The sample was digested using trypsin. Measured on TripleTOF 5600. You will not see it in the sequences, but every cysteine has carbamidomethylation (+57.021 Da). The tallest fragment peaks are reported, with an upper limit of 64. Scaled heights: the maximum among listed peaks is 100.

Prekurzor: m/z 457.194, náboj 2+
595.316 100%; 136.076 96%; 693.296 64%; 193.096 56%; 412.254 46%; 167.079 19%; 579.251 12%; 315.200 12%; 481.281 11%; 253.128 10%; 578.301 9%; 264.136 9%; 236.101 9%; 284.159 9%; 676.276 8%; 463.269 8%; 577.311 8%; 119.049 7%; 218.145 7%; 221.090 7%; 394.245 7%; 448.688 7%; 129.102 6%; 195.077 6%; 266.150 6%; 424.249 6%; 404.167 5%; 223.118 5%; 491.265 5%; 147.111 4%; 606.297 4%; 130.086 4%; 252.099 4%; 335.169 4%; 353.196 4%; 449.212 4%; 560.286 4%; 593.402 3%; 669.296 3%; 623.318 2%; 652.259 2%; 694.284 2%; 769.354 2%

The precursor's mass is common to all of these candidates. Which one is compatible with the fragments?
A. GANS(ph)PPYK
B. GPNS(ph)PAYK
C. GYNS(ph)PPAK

Candidate C. Tally of matched b and y ions: 1 for A, 1 for B and 6 for C.

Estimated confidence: 99%
Peaks accounted for: 129.10 y1-H2O; 130.09 y1-NH3; 136.08 imm. Y; 147.11 y1; 193.10 a2; 218.15 y2; 221.09 b2; 266.15 int PPA; 315.20 y3; 394.25 y4-H2O; 412.25 y4; 448.69 p-NH3^2; 481.28 y5-H3PO4; 579.25 y5; 595.32 y6-H3PO4; 669.30 b7-H3PO4; 676.28 y6-NH3; 693.30 y6